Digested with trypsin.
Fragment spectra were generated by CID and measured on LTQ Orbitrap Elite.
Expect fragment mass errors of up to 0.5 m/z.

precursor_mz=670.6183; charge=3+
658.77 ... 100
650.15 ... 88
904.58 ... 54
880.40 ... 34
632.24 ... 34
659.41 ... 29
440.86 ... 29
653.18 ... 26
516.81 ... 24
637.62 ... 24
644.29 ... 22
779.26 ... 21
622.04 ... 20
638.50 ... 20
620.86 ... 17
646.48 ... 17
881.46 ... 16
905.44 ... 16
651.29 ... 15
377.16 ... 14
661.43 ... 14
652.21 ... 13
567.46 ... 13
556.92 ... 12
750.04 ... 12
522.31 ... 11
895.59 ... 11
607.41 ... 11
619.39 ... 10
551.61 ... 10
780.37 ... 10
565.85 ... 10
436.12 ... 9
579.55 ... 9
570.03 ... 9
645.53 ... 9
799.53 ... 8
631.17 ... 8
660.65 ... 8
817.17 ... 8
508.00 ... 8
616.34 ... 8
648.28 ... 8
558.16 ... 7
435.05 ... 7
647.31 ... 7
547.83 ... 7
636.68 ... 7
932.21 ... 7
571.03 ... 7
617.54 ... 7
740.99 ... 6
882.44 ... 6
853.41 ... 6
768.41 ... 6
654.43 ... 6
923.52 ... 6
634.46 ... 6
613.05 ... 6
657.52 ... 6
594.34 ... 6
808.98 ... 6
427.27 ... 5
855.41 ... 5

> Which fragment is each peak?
{"y3 +TEK": 377.16, "y5 +EI": 619.39, "y6 +C(cam)": 779.26, "y7 +T": 880.40, "y7(2+)": 440.86, "y8(2+) +Y": 522.31, "y10(2+) +GG": 579.55, "y11(2+) +D": 636.68, "y13(2+) +PE": 750.04, "y15(2+) +KT(ph)": 904.58, "b7": 853.41, "b7(2+)": 427.27, "b10(2+) +GGY": 565.85, "b11(2+) +T": 616.34, "y15-H3PO4(2+)": 855.41, "b9-H3PO4(2+)": 435.05, "b10-H3PO4(2+)": 516.81, "b11-H3PO4(2+)": 567.46, "b14-H3PO4(2+)": 768.41, "y6 M+1": 780.37, "y7 M+1": 881.46}

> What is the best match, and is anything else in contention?
1. TTKT(ph)PEDGGYTC(cam)EITEK (prob. 90%)
2. TT(ph)KTPEDGGYTC(cam)EITEK (prob. 5%)
Too few site-determining ions to place the modification firmly.